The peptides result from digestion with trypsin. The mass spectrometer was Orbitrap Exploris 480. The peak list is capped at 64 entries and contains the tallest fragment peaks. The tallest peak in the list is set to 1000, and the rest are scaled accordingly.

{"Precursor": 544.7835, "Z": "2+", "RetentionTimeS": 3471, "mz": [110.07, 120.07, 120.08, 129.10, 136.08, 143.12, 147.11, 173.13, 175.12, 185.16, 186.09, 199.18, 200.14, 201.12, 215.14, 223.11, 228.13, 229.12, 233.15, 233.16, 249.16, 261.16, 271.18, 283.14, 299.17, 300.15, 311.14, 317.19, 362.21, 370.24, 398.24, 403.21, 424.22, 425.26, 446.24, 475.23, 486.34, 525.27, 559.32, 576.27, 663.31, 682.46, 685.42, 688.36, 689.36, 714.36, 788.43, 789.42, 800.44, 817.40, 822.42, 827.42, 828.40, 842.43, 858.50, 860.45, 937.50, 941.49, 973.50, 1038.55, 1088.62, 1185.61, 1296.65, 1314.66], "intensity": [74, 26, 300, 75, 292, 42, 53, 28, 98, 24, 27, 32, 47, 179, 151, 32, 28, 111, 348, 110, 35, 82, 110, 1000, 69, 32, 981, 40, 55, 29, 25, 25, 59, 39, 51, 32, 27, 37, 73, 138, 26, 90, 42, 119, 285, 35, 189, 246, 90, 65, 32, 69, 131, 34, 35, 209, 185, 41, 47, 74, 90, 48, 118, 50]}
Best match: DLATEIEAAR
Chance of being right: 99%
Modifications: none
Explained intensity: 16%
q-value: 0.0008
Cleavage: one end was not made by the enzyme
Order taken from the database: D1-L2
Peak assignments: y1 +R = 175.12 | y3 +AA = 317.19 | y4 +E = 446.24 | y5 +I = 559.32 | y6 +E = 688.36 | y7 +T = 789.42 | y8 +A = 860.45 | b2 +DL = 229.12 | b3 +A = 300.15 | y8-H2O = 842.43 | a2 = 201.12